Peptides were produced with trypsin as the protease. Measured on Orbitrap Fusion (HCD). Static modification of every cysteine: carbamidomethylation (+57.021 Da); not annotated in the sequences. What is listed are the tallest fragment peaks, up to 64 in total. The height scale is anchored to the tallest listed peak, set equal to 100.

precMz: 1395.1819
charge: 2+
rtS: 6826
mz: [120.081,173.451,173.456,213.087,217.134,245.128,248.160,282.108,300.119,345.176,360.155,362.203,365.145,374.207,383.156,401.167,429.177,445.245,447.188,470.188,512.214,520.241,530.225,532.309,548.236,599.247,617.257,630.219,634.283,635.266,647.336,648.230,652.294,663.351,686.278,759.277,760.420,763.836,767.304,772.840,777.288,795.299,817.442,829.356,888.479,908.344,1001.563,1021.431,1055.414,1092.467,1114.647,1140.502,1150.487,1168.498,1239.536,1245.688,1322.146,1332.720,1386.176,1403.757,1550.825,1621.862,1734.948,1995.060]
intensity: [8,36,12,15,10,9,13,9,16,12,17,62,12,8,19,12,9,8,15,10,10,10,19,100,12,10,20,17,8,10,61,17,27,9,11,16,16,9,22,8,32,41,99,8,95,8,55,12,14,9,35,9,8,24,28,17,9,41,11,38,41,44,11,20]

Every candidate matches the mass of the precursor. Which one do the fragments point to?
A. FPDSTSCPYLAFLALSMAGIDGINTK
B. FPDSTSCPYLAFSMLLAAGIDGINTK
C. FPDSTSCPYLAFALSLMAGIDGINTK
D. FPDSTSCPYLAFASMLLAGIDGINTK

Final answer: D, FPDSTSCPYLAFASMLLAGIDGINTK.

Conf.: 99%
Interpreted peaks:
| m/z | ion |
|---|---|
| 120.081 | immonium F |
| 213.087 | int. PD |
| 217.134 | a2 |
| 245.128 | b2 |
| 248.160 | y2 |
| 282.108 | int. PDS-H2O |
| 300.119 | int. PDS |
| 345.176 | y3-NH3 |
| 360.155 | b3 |
| 362.203 | y3 |
| 374.207 | int. PYL |
| 401.167 | int. PDST |
| 429.177 | b4-H2O |
| 445.245 | int. PYLA |
| 447.188 | b4 |
| 520.241 | a5 |
| 530.225 | b5-H2O |
| 532.309 | y5 |
| 548.236 | b5 |
| 617.257 | b6-H2O |
| 635.266 | b6 |
| 647.336 | y6 |
| 648.230 | int. PDSTSC |
| 663.351 | int. PYLAFA |
| 760.420 | y7 |
| 767.304 | a7 |
| 777.288 | b7-H2O |
| 795.299 | b7 |
| 817.442 | y8 |
| 888.479 | y9 |
| 1001.563 | y10 |
| 1055.414 | b9 |
| 1114.647 | y11 |
| 1140.502 | a10 |
| 1150.487 | b10-H2O |
| 1168.498 | b10 |
| 1239.536 | b11 |
| 1245.688 | y12 |
| 1332.720 | y13 |
| 1386.176 | p-H2O(2+) |
| 1403.757 | y14 |
| 1550.825 | y15 |
| 1621.862 | y16 |
| 1734.948 | y17 |
| 1995.060 | y19 |